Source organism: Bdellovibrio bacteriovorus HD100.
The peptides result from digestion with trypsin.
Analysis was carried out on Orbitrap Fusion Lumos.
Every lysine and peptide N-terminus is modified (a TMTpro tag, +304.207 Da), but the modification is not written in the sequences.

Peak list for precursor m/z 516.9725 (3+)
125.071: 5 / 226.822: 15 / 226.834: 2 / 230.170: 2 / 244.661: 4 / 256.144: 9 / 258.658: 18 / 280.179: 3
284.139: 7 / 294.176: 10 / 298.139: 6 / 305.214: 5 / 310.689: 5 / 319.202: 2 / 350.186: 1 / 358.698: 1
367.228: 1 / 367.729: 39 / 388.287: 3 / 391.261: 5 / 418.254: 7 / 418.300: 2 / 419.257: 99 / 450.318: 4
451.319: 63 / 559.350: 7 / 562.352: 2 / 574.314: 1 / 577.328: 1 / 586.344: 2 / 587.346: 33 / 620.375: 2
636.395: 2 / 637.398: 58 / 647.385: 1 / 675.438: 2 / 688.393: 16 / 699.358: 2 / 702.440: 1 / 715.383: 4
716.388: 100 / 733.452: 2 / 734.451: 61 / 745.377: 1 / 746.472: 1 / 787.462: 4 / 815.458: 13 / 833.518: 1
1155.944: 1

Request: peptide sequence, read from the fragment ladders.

A neutral mass of 1547.896 Da follows from the precursor at m/z 516.9725 with charge 3+.

y ions in order from the C-terminus, measured from water plus a proton (19.018):
y1 451.319: +432.301 = K(+304.21)
y2 637.398: +186.079 = W
y3 734.451: +97.053 = P
y4 833.518: +99.067 = V
Intact peptide (MH+) less the final y ion: 715.38 = a gap, not read here

b series, read from the N-terminus, starting from a proton (1.007):
b1 419.257: +418.250 = N with the terminal +304.21
b3 587.346: +168.089 = maybe A + P; order not shown
b4 716.388: +129.042 = E
b5 815.458: +99.070 = V
Whole peptide (MH+, less water) minus the last b ion: 715.43 = a gap, not read here

Result: N<168.089>EVPWK, incomplete where a mass is shown.

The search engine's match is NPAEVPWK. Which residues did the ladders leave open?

- PA: calculated 168.090, observed 168.089
Calculated mass 1547.896 Da; observed 1547.896 Da.

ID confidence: confident
Assignments: 451.32 is y1; 637.40 is y2; 319.20 is y2^2; 734.45 is y3; 367.73 is y3^2; 833.52 is y4; 419.26 is b1; 587.35 is b3; 716.39 is b4; 815.46 is b5; 620.38 is y2-17; 310.69 is y2-17^2; 699.36 is b4-17; 391.26 is a1; 559.35 is a3; 688.39 is a4; 787.46 is a5; 256.14 is int(PW-28); 284.14 is int(PW); 298.14 is int(PAE); 305.21 is cleaved tag